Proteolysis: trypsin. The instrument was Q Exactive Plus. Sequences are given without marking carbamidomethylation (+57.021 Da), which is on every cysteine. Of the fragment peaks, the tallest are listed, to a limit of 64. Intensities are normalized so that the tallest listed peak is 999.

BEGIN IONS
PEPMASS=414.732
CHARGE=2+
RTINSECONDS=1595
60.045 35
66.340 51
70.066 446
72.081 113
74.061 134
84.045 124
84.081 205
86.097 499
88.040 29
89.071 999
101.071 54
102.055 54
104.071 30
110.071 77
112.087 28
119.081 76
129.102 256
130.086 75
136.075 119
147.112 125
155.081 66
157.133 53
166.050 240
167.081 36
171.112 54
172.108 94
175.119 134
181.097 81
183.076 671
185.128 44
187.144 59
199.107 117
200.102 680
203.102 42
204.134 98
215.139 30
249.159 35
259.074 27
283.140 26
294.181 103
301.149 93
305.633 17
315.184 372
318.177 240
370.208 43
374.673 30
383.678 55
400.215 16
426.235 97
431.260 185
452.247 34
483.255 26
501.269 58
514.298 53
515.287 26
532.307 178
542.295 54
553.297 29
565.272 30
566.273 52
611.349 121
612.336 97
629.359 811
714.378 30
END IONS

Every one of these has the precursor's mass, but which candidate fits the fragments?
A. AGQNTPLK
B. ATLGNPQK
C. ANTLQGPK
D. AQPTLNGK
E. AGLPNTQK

It is D, AQPTLNGK. The counts of b and y ions that match are 1 for A, 1 for B, 2 for C, 8 for D and 1 for E.

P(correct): 0.99
Ions assigned:
147.112  y1
204.134  y2
318.177  y3
431.260  y4
532.307  y5
629.359  y6
315.184  y6 2+
200.102  b2
129.102  y1-H2O
130.086  y1-NH3
301.149  y3-NH3
514.298  y5-H2O
611.349  y6-H2O
612.336  y6-NH3
370.208  y7-H2O 2+
183.076  b2-NH3
172.108  a2
171.112  internal-PT-CO
181.097  internal-PT-H2O
187.144  internal-TL-CO
199.107  internal-PT
215.139  internal-TL
426.235  internal-PTLN
483.255  internal-PTLNG
70.066  immonium P
74.061  immonium T
84.045  immonium Q-NH3
84.081  immonium K-NH3
86.097  immonium L/I
101.071  immonium Q